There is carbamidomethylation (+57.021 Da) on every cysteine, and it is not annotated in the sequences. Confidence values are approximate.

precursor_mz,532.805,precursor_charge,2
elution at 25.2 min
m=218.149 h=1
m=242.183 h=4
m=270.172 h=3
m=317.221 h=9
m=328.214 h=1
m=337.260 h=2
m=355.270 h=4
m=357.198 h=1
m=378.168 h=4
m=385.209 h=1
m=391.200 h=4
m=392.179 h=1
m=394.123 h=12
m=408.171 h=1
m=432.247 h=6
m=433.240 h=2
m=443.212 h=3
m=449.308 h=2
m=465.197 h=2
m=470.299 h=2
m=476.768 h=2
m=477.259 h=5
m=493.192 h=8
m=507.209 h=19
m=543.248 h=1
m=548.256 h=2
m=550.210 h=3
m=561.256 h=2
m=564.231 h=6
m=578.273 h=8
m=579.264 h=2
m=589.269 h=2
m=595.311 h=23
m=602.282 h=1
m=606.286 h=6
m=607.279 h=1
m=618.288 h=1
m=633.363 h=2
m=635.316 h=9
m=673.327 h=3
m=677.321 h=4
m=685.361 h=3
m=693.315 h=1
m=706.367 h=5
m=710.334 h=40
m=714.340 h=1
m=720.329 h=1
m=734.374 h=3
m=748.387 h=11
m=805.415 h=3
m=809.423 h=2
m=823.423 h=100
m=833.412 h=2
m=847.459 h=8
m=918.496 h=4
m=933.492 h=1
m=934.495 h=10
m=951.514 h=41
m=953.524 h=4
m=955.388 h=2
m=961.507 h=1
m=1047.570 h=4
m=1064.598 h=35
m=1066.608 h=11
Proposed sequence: LKIDYDVAK
P(correct): 99%
Could also be: none
Molecular formula: C49H81N11O15; Calculated monoisotopic mass: 1063.5914 Da; Explained intensity: 75%; Bonds covered: 8 of 8; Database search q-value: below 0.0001; Protein's organism: Flavobacterium johnsoniae; Neutral mass: 1063.595 Da; Order taken from the database: none
Fragment matches: 218.149: y2, 242.183: b2, 317.221: y3, 337.260: b3-H2O, 355.270: b3, 378.168: internal-YDV, 394.123: internal-DYD, 432.247: y4, 470.299: b4, 493.192: internal-DYDV, 507.209: internal-IDYD, 595.311: y5, 633.363: b5, 693.315: y6-NH3, 710.334: y6, 748.387: b6, 805.415: y7-H2O, 823.423: y7, 847.459: b7, 918.496: b8, 934.495: y8-NH3, 951.514: y8, 1064.598: prec

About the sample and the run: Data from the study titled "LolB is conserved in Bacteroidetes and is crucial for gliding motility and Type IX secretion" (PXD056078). The biological material was derived from Flavobacterium johnsoniae. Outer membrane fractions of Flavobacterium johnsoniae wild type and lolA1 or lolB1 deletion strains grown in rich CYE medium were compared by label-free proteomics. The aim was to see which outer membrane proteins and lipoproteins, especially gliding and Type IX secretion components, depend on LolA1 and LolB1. The peptides come from proteins digested with trypsin. Instrument used: timsTOF Pro.